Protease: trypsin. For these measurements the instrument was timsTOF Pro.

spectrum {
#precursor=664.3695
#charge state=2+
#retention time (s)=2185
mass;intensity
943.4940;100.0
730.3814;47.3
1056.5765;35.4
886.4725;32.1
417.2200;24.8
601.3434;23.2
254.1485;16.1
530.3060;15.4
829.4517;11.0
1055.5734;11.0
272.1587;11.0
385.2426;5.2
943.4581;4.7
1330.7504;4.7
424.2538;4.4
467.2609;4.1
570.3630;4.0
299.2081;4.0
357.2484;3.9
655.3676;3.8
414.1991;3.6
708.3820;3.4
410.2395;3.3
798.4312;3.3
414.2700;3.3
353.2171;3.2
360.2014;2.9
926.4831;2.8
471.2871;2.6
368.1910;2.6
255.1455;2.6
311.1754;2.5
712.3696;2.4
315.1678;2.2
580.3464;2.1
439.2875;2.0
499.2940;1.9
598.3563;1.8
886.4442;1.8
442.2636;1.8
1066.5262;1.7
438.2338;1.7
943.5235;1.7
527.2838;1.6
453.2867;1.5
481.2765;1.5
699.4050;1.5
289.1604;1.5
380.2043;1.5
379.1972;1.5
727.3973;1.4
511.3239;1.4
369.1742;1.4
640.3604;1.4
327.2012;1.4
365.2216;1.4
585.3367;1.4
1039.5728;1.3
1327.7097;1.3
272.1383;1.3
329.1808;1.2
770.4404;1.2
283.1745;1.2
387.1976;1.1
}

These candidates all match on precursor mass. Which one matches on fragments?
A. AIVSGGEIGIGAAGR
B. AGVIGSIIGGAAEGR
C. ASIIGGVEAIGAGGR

Answer: C
Count the b and y ions that match: 2 for A, 2 for B and 19 for C.

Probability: 99%
Ions assigned:
289.1604  y3 +GGR
360.2014  y4 +A
417.2200  y5 +G
530.3060  y6 +I
601.3434  y7 +A
730.3814  y8 +E
829.4517  y9 +V
886.4725  y10 +G
943.4940  y11 +G
1056.5765  y12 +I
585.3367  y13(2+) +I
272.1587  b3 +ASI
385.2426  b4 +I
442.2636  b5 +G
499.2940  b6 +G
598.3563  b7 +V
727.3973  b8 +E
798.4312  b9 +A
1039.5728  b12 +IGA
272.1383  y3-NH3
712.3696  y8-H2O
926.4831  y11-NH3
254.1485  b3-H2O
424.2538  b5-H2O
481.2765  b6-H2O
580.3464  b7-H2O
357.2484  a4
414.2700  a5
570.3630  a7
699.4050  a8
770.4404  a9
655.3676  p-H2O(2+)
327.2012  internal IGGV